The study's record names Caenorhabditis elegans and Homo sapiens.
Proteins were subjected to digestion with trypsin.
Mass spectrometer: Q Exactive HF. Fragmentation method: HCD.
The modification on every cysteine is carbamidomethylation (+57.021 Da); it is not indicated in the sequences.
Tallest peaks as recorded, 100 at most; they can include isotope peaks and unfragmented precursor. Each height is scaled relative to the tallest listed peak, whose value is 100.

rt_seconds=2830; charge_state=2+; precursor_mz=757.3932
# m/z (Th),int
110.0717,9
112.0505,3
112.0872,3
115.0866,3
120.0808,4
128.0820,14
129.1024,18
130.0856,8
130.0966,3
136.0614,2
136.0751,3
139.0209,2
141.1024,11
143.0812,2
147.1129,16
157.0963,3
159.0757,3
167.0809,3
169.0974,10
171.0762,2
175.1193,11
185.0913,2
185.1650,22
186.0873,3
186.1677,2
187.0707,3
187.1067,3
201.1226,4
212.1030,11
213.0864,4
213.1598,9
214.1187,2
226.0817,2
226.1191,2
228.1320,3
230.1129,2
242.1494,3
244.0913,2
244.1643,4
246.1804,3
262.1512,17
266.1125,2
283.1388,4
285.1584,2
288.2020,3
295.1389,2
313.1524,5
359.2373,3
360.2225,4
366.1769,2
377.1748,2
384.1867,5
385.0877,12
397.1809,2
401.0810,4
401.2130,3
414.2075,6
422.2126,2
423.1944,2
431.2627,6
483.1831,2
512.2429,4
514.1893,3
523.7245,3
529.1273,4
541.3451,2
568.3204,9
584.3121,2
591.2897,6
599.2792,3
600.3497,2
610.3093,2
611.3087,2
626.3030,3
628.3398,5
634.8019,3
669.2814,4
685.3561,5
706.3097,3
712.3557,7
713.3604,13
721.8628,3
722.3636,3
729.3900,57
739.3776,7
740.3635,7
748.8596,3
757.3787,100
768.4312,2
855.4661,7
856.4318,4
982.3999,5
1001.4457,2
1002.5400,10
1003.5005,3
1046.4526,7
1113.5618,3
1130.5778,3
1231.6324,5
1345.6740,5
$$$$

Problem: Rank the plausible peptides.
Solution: {"APNTQFSTVHANVK": "confident"}

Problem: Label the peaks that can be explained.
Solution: 110.07 = Imm-H, 120.08 = Imm-F, 129.10 = y1-H2O, 130.09 = y1-NH3, 141.10 = a2, 147.11 = y1, 169.10 = b2, 246.18 = y2, 266.11 = b3-NH3, 283.14 = b3, 360.22 = y3, 366.18 = b4-H2O, 384.19 = b4, 422.21 = internal VHAN, 431.26 = y4, 512.24 = b5, 568.32 = y5, 626.30 = b12-NH3^2+, 634.80 = b12^2+, 713.36 = y13-NH3^2+, 721.86 = y13^2+, 722.36 = y13^2+ isotope, 768.43 = y7, 855.47 = y8, 1002.54 = y9, 1113.56 = y10-NH3, 1130.58 = y10, 1231.63 = y11, 1345.67 = y12

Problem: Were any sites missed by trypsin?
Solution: None were missed.

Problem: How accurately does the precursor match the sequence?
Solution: The calculated m/z is 757.3915, so the error is +2.2 ppm.